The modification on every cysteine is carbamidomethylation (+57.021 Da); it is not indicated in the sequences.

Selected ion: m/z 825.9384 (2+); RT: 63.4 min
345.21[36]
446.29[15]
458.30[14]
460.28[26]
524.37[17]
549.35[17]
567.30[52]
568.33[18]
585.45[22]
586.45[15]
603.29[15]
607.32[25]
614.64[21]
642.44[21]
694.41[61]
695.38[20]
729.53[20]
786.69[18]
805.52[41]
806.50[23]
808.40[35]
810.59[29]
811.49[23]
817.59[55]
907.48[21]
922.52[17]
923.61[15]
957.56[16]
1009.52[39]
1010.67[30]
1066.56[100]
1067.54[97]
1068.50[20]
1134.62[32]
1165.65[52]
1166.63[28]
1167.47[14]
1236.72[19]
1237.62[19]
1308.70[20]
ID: LTSLAVGSVESFDLGR
Match probability: 99%
Lower-ranked matches: none close
Mods: none | Elemental formula: C72H119N19O25 | Calculated mass: 1649.8625 Da | Precursor error: -0.1 ppm | Cleavages seen: 9 of 15 | Neutral mass: 1649.862 Da | Order taken from the database: L1-L4, V9-E10, L14-R16
Fragment assignments: [(345.21, "y3"), (460.28, "y4"), (607.32, "y5"), (694.41, "y6"), (922.52, "y8"), (1009.52, "y9"), (1066.56, "y10"), (1165.65, "y11"), (1236.72, "y12"), (585.45, "b6"), (642.44, "b7"), (729.53, "b8"), (957.56, "b10"), (567.30, "b6-H2O"), (810.59, "b9-H2O"), (458.30, "a5"), (568.33, "b6-H2O iso1"), (695.38, "y6 iso1"), (1010.67, "y9 iso1"), (1166.63, "y11 iso1")]

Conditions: Sample origin: Cutibacterium granulosum DSM 20700. The sample was digested using trypsin. Acquisition details: instrument Orbitrap Fusion Lumos, fragmentation CID. Fragment masses are of low resolution, good to about 0.5 m/z.